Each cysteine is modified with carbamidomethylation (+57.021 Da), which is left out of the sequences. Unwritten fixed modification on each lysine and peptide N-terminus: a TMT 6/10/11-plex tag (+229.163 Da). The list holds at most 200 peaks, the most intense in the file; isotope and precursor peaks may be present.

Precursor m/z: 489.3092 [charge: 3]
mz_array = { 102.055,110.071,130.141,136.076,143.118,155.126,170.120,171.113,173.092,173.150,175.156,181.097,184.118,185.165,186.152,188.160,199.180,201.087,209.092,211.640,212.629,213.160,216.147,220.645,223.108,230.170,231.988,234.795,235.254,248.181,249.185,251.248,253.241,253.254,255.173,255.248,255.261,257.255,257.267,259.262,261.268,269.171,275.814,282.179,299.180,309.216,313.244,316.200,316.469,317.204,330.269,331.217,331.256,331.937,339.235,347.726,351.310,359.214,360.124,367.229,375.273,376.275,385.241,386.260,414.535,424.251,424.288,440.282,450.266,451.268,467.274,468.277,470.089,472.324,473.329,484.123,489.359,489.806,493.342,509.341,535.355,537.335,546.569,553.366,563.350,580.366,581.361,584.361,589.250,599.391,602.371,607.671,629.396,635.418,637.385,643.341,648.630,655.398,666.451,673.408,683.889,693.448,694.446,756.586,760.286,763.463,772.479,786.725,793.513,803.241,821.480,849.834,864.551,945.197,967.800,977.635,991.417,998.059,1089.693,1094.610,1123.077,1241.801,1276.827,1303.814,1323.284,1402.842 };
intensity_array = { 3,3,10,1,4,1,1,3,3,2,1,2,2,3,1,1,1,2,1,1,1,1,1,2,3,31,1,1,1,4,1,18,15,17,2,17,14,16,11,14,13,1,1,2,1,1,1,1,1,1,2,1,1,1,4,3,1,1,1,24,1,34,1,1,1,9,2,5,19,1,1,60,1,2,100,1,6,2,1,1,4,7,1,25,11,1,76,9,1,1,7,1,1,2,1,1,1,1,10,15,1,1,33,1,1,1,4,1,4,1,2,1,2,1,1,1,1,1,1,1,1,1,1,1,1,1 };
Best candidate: HTLIVAEPK (prob. 99%)
Modified residues: only the fixed ones
Elemental formula: C62[13C]8H118N14[15N]2O17
Monoisotopic mass: 1464.9070 Da
Intensity explained: 68%
Cleavages seen: 8 of 8
Observed mass: 1464.906 Da
Residues whose order the peaks leave open: none
Identified fragments:
mz,ion
102.055,imm E
110.071,imm H
130.141,tag reporter
143.118,VA-CO internal
171.113,VA internal
173.092,AE-CO internal
184.118,b1²⁺
185.165,IV-CO internal
201.087,AE internal
213.160,IV internal
230.170,whole tag
282.179,b3-H2O²⁺
339.235,a1
347.726,b4²⁺
367.229,b1
376.275,y1
440.282,a2
450.266,b2-H2O
451.268,b2-H2O M+1
468.277,b2
473.329,y2
553.366,a3
563.350,b3-H2O
581.361,b3
584.361,y3-H2O
602.371,y3
655.398,y4-H2O
666.451,a4
673.408,y4
694.446,b4
772.479,y5
793.513,b5
864.551,b6

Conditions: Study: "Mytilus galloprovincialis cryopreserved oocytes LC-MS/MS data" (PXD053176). Origin (species): Mytilus galloprovincialis. Digestion protease: trypsin. The instrument used was LTQ Orbitrap Elite.